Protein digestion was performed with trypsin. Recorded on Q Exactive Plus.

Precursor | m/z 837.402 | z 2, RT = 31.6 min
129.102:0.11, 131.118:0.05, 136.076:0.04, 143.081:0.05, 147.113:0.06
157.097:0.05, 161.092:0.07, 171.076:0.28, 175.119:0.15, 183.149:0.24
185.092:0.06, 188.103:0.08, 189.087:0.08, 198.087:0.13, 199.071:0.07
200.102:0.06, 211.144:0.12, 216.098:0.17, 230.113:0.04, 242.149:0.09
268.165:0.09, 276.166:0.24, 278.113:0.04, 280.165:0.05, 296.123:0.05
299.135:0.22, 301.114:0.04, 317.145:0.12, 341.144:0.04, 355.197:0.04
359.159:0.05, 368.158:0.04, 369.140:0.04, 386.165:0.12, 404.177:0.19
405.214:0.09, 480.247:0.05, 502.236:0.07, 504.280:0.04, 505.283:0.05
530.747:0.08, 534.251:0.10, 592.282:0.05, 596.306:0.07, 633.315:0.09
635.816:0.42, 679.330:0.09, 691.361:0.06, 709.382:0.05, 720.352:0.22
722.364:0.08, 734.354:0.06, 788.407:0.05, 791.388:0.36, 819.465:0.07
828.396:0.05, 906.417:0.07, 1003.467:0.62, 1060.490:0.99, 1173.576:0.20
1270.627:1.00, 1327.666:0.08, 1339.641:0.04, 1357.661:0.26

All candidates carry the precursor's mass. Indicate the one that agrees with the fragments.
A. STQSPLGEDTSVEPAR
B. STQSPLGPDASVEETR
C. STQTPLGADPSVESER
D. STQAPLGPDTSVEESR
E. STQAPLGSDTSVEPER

STQSPLGPDASVEETR, labeled B. Matched b and y ions by option: 13 for A, 19 for B, 5 for C, 5 for D and 5 for E.

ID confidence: 0.99
Fragment ions:
1270.627	y12
1060.490	y10
1003.467	y9
635.816	y12++
791.388	y7
171.076	b2-H2O
1357.661	y13
276.166	y2
183.149	internal PL-CO
299.135	b3-H2O
720.352	y6
1173.576	y11
404.177	b4
216.098	internal QS
175.119	y1
198.087	internal QS-H2O
317.145	b3
211.144	internal PL
386.165	b4-H2O
534.251	y4
633.315	y5
679.330	y13++
268.165	internal PLG
189.087	b2
188.103	internal QS-CO
530.747	y10++
502.236	y9++
596.306	b6-H2O
906.417	y8
161.092	a2
734.354	y14-H2O++
185.092	internal SP
480.247	internal PLGPD
157.097	internal SP-CO
828.396	prec-H2O++
355.197	internal SPLG
230.113	internal TQ
1339.641	y13-H2O
341.144	internal GPDA